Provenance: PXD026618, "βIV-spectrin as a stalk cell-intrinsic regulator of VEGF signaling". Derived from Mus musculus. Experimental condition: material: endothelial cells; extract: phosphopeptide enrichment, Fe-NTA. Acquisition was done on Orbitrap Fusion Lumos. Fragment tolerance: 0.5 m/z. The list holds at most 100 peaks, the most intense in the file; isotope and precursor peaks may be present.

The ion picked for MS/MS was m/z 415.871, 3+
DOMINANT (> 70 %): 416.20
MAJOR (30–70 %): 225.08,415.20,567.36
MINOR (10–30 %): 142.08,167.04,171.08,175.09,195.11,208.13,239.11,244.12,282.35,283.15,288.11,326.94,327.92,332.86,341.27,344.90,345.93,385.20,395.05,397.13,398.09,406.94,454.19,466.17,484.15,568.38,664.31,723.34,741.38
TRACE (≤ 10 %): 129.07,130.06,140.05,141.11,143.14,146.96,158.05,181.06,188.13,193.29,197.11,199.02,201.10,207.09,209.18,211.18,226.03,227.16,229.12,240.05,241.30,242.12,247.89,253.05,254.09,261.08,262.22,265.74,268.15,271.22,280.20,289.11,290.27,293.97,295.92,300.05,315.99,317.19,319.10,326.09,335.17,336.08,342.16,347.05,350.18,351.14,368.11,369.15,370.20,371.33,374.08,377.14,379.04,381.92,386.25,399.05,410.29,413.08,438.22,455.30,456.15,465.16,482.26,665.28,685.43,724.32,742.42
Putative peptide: SHSTAPLS[+79.9663]PLR [high, 95%]
Modifications: phosphorylation on S8 | Elemental formula: C50H85N16O19P | Bond coverage: 6 of 10 | Protein: Rap guanine nucleotide exchange factor 3 (Rapgef3, Q8VCC8) | Protein positions: 852-862 | Order taken from the database: S1-H2, S3-T4, P6-S8
Peak labels:
y(1) 175.09
a(2) 197.11
b(2) 225.08
y(2) 288.11
y(3) 385.20
y(3) 13C 386.25
b(4) 413.08
y(4)-H3PO4 454.19
y(4)-H3PO4 13C 455.30
b(5) 484.15